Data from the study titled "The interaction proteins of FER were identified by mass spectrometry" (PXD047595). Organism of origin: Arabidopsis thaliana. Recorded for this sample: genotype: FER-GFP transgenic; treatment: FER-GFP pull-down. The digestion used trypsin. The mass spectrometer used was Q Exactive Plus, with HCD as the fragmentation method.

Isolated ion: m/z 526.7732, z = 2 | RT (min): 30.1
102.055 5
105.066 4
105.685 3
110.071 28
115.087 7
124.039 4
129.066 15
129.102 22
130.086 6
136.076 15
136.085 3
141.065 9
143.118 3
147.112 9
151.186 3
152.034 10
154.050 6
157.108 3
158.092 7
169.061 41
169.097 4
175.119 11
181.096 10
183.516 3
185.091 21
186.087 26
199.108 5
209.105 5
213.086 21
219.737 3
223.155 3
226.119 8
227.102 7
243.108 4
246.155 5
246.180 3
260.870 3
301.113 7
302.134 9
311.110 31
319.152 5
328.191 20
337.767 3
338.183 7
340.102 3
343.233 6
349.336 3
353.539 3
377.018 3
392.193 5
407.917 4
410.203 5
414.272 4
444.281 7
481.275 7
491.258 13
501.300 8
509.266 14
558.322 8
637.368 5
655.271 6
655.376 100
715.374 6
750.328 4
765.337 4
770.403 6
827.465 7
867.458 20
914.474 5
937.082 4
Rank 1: GQPDPGGPTVK (prob. 99%)
Mods: none; Calculated mass: 1051.5298 Da; Precursor error: +1.9 ppm; Backbone bonds with an ion: 8 of 10; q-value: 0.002; Species: Arabidopsis thaliana; Stretches of unproven order: G1-Q2, P8-T9
Ions assigned: y1-H2O = 129.102, y1-NH3 = 130.086, y1 = 147.112, a2 = 158.092, b2-NH3 = 169.061, b2 = 186.087, y2 = 246.180, y7^2+ = 328.191, internal-PGGPT = 410.203, y4 = 444.281, y5 = 501.300, y6 = 558.322, y7-H2O = 637.368, y7 = 655.376, y8 = 770.403, y9 = 867.458